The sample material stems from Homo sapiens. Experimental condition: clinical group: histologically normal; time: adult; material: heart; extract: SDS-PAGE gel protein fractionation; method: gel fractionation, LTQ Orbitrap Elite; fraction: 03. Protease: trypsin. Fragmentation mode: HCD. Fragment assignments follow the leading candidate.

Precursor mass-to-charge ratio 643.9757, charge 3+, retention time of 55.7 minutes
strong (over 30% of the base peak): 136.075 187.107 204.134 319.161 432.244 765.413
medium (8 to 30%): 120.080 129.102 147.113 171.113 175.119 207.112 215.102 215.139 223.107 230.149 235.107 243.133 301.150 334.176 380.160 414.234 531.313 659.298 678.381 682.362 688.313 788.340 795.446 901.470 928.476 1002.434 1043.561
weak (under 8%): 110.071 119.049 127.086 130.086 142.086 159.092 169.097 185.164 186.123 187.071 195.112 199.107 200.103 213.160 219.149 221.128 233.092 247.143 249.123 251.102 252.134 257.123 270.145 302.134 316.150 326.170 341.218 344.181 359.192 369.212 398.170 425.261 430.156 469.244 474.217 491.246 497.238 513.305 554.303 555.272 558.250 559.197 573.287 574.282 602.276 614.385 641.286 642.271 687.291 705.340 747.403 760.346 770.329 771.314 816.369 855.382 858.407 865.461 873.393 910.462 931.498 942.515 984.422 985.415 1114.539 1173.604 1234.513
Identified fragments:
147.11,y_1
204.13,y_2
319.16,y_3
432.24,y_4
531.31,y_5
678.38,y_6
765.41,y_7
928.48,y_8
1114.54,y_10
858.41,y_15 2+
215.10,b_2
316.15,b_3
573.29,b_5
688.31,b_6
816.37,b_7
873.39,b_8
1002.43,b_9
129.10,y_1-H2O
130.09,y_1-NH3
186.12,y_2-H2O
301.15,y_3-H2O
302.13,y_3-NH3
414.23,y_4-H2O
513.31,y_5-H2O
747.40,y_7-H2O
910.46,y_8-H2O
555.27,b_5-H2O
855.38,b_8-H2O
984.42,b_9-H2O
985.42,b_9-NH3
1234.51,b_11-H2O
187.11,a_2
185.16,int. VI-CO
187.07,int. GE
207.11,int. SF-CO
213.16,int. VI
219.15,int. FV-CO
223.11,int. YS-CO
230.15,int. TK
233.09,int. YS-H2O
235.11,int. SF
247.14,int. FV
251.10,int. YS
334.18,int. SFV
359.19,int. TKE
380.16,int. YSF-H2O
398.17,int. YSF
430.16,int. EDQG
474.22,int. TKED
497.24,int. YSFV
120.08,immonium F
136.08,immonium Y
Potential peptides: {"DVTKEDQGEYSFVIDGK": "99%"}
Modified residues: none | Formula: C84H128N20O32 | Calculated monoisotopic mass: 1928.9004 Da | Precursor error: +2.5 ppm | Bond coverage: 14 of 16 | Protein match: Titin (TTN, Q8WZ42) | Species: Homo sapiens | Residues whose order the peaks leave open: D1-V2, K4-E5